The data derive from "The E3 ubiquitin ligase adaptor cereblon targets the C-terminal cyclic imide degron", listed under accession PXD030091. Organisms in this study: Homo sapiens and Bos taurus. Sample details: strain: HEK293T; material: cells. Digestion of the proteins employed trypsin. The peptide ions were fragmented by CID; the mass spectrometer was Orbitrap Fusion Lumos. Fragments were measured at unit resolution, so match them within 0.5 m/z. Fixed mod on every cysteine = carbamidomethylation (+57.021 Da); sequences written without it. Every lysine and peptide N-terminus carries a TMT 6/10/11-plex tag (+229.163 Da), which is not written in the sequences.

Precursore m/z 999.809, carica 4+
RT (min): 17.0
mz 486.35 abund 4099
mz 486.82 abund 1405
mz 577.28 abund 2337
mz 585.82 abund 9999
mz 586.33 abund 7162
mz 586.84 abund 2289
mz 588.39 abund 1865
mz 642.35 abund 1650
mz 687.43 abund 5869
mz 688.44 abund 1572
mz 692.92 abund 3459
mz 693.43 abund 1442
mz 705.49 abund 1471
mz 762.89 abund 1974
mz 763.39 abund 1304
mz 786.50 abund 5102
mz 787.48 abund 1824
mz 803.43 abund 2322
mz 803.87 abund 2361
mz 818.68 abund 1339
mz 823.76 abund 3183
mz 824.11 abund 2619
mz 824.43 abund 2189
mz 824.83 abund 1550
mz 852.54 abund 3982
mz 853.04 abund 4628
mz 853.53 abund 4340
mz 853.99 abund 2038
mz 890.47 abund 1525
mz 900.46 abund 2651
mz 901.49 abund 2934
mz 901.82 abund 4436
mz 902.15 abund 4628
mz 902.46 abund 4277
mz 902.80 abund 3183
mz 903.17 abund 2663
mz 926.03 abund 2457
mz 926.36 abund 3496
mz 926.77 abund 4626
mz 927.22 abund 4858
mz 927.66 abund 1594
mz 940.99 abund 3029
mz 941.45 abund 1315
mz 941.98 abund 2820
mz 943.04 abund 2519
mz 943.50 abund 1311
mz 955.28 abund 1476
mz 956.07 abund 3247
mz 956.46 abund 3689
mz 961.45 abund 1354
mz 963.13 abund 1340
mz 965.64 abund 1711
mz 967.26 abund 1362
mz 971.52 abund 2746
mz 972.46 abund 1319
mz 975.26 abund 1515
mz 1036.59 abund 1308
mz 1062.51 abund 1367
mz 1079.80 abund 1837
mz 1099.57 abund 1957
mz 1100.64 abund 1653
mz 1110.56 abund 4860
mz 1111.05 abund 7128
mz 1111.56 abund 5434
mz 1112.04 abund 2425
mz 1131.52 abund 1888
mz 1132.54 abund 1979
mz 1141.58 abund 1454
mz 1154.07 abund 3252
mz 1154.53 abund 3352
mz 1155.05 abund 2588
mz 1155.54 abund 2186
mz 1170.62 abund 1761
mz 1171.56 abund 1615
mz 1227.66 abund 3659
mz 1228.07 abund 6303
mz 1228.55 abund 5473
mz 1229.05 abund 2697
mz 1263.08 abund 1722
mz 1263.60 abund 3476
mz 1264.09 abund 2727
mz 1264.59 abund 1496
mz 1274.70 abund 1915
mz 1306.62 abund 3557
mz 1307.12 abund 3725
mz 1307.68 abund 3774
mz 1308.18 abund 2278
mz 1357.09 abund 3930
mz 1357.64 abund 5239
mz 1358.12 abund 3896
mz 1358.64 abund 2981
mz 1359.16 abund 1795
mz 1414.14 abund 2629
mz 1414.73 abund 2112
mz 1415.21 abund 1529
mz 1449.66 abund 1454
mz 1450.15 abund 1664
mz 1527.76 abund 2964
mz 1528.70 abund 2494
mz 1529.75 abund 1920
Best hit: SLTGVVNAQALTSAFSPHTKPWIGLAEALGTLMR
Posterior probability: 0.99
Modifications: only the fixed ones
Calculated monoisotopic mass: 3995.2072 Da
Intensity explained: 28%
Bonds covered: 18 of 33
Taxon: Homo sapiens
Neutral mass: 3995.207 Da
Residues the ladder does not order: S1-G4, P17-K20, P21-I23, G24-L25, E27-L29, G30-R34
Assignments: y5+ (577.28), y8+ (890.47), y9+ (961.45), y11+ (1131.52), y14+ (1527.76), y18++ (1111.05), y19++ (1154.53), y20++ (1228.07), y21++ (1263.60), y22++ (1307.12), y23++ (1357.64), y24++ (1414.14), y25++ (1449.66), b4+ (588.39), b5+ (687.43), b6+ (786.50), b7+ (900.46), b8+ (971.52), b9+ (1099.57), b10+ (1170.62), b23+++ (956.07), b5+ iso1 (688.44), b6+ iso1 (787.48), b8+ iso1 (972.46), b9+ iso1 (1100.64), b10+ iso1 (1171.56), y14+ iso1 (1528.70)